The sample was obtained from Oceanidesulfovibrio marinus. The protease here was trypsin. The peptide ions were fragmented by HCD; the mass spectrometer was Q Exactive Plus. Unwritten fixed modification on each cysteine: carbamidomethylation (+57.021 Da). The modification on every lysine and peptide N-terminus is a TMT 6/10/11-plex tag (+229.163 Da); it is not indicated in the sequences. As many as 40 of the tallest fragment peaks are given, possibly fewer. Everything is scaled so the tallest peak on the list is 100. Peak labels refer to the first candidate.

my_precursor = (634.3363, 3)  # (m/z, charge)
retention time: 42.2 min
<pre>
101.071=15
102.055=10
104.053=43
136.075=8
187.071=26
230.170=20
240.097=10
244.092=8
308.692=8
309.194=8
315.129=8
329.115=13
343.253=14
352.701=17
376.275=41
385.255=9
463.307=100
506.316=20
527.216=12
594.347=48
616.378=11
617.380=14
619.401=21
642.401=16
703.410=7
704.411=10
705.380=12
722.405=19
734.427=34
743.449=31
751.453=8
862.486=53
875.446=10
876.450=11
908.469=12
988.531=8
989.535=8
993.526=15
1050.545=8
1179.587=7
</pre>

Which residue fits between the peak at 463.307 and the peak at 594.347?
Observed difference: 131.040. Matching residue: methionine (M). Residue mass: 131.040.

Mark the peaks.
y1 +K = 376.275, y2 +S = 463.307, y3 +M = 594.347, y4 +Q = 722.405, y6 +GE = 908.469, b1 +L = 343.253, b2 +Y = 506.316, b3 +L = 619.401, b4 +D = 734.427, b5 +Q = 862.486, b6 +M = 993.526, b7 +G = 1050.545, b8 +E = 1179.587, y4-17 = 705.380, y4-18^2 = 352.701, int. GE = 187.071, int. DQ = 244.092, int. GEQ = 315.129, Q immonium = 101.071, E immonium = 102.055, M immonium = 104.053, Y immonium = 136.075, whole tag = 230.170

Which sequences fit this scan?
LYLDQMGEQMSK - 0.99

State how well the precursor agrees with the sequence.
By calculation the m/z is 634.3353, which means an error of +1.6 ppm.

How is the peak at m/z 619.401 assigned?
m/z 619.401 is due to b3, that is, the first 3 residues (LYL), charge 1+.

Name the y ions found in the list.
y1, y2, y3, y4 and y6.

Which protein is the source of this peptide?
Tetratricopeptide repeat-containing protein (E8L03_17825, A0ABX6NLT9), residues 819 to 830 (not unique: other genes encoding it, 1).